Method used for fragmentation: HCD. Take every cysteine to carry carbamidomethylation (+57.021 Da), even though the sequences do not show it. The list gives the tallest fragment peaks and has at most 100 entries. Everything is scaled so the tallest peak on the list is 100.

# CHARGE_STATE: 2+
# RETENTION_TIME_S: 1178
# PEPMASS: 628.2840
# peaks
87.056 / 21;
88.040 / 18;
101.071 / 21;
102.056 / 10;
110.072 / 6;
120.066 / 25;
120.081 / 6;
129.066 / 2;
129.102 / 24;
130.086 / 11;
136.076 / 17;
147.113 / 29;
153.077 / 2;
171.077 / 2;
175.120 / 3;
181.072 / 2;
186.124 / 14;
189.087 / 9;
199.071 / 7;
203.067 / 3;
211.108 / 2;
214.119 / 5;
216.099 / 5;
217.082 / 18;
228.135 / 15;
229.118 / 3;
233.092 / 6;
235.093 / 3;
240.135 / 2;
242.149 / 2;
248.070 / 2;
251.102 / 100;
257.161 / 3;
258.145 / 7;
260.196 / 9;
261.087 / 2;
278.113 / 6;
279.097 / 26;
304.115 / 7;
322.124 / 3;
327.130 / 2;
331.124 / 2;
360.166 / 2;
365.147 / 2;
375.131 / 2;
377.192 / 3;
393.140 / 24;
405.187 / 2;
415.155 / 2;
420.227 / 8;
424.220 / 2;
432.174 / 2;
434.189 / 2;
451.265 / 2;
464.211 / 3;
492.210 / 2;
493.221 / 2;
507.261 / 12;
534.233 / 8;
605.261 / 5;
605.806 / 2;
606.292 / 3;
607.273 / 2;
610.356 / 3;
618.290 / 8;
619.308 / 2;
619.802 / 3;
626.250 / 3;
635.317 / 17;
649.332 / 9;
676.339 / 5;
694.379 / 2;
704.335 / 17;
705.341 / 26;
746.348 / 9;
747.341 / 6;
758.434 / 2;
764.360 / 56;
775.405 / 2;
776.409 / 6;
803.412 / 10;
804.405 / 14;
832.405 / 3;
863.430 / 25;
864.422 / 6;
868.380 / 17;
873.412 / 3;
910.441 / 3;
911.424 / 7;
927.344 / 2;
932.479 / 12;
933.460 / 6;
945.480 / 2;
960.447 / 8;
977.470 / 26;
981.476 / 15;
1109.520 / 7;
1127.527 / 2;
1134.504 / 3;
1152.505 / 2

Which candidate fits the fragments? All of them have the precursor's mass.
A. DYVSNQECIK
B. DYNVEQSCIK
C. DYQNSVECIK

Answer: B
Matched b and y fragment ions: 5 for A, 11 for B and 5 for C.

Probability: 0.99
Ion assignments: 147.113 [y1], 260.196 [y2], 420.227 [y3], 507.261 [y4], 635.317 [y5], 764.360 [y6], 863.430 [y7], 977.470 [y8], 279.097 [b2], 393.140 [b3], 492.210 [b4], 129.102 [y1-18], 130.086 [y1-17], 618.290 [y5-17], 746.348 [y6-18], 960.447 [y8-17], 261.087 [b2-18], 375.131 [b3-18], 88.040 [a1], 251.102 [a2], 365.147 [a3], 464.211 [a4], 186.124 [int NV-28], 211.108 [int VE-18], 214.119 [int NV], 216.099 [int QS], 229.118 [int VE], 248.070 [int SC], 278.113 [int YN], 87.056 [imm(N)], 101.071 [imm(Q)], 102.056 [imm(E)], 136.076 [imm(Y)]